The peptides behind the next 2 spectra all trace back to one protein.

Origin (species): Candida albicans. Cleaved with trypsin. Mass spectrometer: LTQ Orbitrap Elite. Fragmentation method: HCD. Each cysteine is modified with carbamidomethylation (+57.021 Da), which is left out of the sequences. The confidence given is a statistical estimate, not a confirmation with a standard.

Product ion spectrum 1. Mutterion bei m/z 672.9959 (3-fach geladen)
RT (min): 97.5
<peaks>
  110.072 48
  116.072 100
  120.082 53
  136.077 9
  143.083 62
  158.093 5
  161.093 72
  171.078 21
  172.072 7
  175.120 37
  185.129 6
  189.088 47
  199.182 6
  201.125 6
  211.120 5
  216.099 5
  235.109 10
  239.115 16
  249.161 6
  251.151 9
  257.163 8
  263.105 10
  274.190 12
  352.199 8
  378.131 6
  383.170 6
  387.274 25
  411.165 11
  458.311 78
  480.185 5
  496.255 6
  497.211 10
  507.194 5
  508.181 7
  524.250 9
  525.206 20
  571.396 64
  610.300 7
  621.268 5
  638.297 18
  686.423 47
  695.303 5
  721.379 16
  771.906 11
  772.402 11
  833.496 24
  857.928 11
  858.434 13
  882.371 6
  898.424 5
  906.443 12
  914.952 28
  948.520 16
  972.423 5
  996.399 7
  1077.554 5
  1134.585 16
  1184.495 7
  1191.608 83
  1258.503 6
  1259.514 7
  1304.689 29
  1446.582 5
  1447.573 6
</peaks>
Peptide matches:
  STNGDTHLGGEDFDIALVR (high, 99%)
Peak annotations: 175.12 (y1); 274.19 (y2); 387.27 (y3); 458.31 (y4); 571.40 (y5); 686.42 (y6); 833.50 (y7); 948.52 (y8); 1077.55 (y9); 1134.59 (y10); 1191.61 (y11); 1304.69 (y12); 721.38 (y13^2); 771.91 (y14^2); 857.93 (y16^2); 914.95 (y17^2); 610.30 (y17^3); 189.09 (b2); 1184.50 (b12); 1446.58 (b14); 158.09 (y1-17); 257.16 (y2-17); 906.44 (y17-17^2); 171.08 (b2-18); 161.09 (a2); 172.07 (internal-NG); 185.13 (internal-IA); 211.12 (internal-TH-28); 216.10 (internal-TN); 235.11 (internal-DF-28); 239.12 (internal-TH); 251.15 (internal-HL); 263.11 (internal-DF); 352.20 (internal-THL); 378.13 (internal-DFD); 411.17 (internal-GDTH); 110.07 (immonium H); 120.08 (immonium F); 772.40 (y14^2 13C); 858.43 (y16^2 13C); 1447.57 (b14 13C)

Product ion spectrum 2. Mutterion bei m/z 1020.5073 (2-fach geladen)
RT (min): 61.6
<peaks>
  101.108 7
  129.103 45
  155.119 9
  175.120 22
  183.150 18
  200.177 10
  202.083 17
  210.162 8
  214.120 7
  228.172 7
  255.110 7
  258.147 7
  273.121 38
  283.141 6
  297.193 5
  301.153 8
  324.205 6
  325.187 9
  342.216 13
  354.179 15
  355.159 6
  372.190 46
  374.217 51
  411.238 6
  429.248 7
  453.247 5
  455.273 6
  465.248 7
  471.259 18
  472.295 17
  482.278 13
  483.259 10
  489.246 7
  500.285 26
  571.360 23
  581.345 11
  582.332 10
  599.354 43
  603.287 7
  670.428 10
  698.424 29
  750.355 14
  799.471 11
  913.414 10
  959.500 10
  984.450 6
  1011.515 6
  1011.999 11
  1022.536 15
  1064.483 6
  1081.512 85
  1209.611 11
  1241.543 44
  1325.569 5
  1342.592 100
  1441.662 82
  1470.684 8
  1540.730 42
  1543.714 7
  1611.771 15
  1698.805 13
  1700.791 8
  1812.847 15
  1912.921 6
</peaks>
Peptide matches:
  KVNSAVVTCPAYFNDAQR (high, 99%)
Peak annotations: 175.12 (y1); 374.22 (y3); 489.25 (y4); 603.29 (y5); 750.36 (y6); 913.41 (y7); 984.45 (y8); 1081.51 (y9); 1241.54 (y10); 1342.59 (y11); 1441.66 (y12); 1540.73 (y13); 1611.77 (y14); 1698.81 (y15); 1812.85 (y16); 228.17 (b2); 342.22 (b3); 429.25 (b4); 500.29 (b5); 599.35 (b6); 698.42 (b7); 799.47 (b8); 959.50 (b9); 1064.48 (y9-17); 1325.57 (y11-17); 210.16 (b2-18); 324.21 (b3-18); 325.19 (b3-17); 411.24 (b4-18); 482.28 (b5-18); 483.26 (b5-17); 581.35 (b6-18); 582.33 (b6-17); 101.11 (a1); 200.18 (a2); 571.36 (a6); 670.43 (a7); 1012.00 (prec-17^2); 202.08 (internal-NS); 214.12 (internal-VN); 255.11 (internal-NSA-18); 258.15 (internal-SAV); 273.12 (internal-NSA); 283.14 (internal-VNS-18); 301.15 (internal-VNS); 372.19 (internal-VNSA)

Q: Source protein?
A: Heat shock protein SSC1, mitochondrial (SSC1, P83784).

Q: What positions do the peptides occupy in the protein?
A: KVNSAVVTCPAYFNDAQR (163-180), STNGDTHLGGEDFDIALVR (244-262).

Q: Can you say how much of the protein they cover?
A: Coverage = 37/648 residues = 6%.